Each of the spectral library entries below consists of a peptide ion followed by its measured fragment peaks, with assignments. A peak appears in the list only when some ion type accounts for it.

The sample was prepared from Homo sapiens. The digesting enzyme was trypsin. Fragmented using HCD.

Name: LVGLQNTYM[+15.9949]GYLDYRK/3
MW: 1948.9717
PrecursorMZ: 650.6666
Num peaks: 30
136.08 24 Y immonium
143.12 15 internal GL-CO
171.11 9 internal GL
185.17 100 a2
213.16 31 b2
243.11 7 internal QN
270.18 22 b3
299.17 9 internal GLQ
303.21 5 y2
466.28 44 y3
581.30 19 y4
612.79 6 y9 2+
688.33 7 y11-CH4SO 2+
694.39 19 y5
720.33 21 y11 2+
752.36 6 y12-CH4SO 2+
775.36 9 y12-H2O 2+
775.85 26 y12-NH3 2+
784.36 22 y12 2+
837.42 27 y14-CH4SO 2+
840.91 5 y13 2+
857.45 6 y6
860.91 12 y14-NH3 2+
869.42 67 y14 2+
914.47 33 y7
918.95 9 y15 2+
997.51 16 y8-CH4SO
1061.51 17 y8
1224.57 11 y9
1439.65 7 y11
Estimated confidence: confident, 99%